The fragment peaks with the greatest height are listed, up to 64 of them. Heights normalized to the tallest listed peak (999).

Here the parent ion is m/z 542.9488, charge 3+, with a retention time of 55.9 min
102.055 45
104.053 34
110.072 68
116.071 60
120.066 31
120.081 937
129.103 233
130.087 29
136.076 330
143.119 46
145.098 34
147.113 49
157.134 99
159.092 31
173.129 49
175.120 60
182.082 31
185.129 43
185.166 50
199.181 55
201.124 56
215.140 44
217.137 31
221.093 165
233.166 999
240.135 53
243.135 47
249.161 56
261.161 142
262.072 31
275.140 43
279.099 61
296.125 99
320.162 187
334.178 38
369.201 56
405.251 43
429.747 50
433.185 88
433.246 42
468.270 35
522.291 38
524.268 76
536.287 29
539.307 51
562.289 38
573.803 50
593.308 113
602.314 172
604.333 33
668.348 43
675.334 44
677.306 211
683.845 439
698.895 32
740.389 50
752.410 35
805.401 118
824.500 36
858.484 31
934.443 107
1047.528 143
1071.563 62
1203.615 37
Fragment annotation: [(182.08, "y1"), (296.13, "y2"), (433.19, "y3"), (677.31, "y5"), (805.40, "y6"), (934.44, "y7"), (1047.53, "y8"), (524.27, "y8++"), (573.80, "y9++"), (1203.62, "y10"), (602.31, "y10++"), (683.85, "y11++"), (740.39, "y12++"), (261.16, "b2"), (279.10, "y2-NH3"), (593.31, "y10-H2O++"), (675.33, "y11-NH3++"), (233.17, "a2"), (215.14, "internal LE-CO"), (221.09, "internal YG"), (243.14, "internal LE"), (320.16, "internal YGV"), (334.18, "internal IYG"), (433.25, "internal IYGV"), (102.06, "Imm-E"), (110.07, "Imm-H"), (120.08, "Imm-F"), (136.08, "Imm-Y")]
Peptide call: FIYGVLEKPFHNY - confident, 99%
Modifications: none | Molecular formula: C81H111N17O19 | Monoisotopic mass: 1625.8242 Da | Intensity explained: 73% | Cleavages seen: 11 of 12

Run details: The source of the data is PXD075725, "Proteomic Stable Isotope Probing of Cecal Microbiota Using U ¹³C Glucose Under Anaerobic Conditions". The peptides come from proteins digested with trypsin. MS instrument: Orbitrap Fusion Lumos | fragmentation: HCD.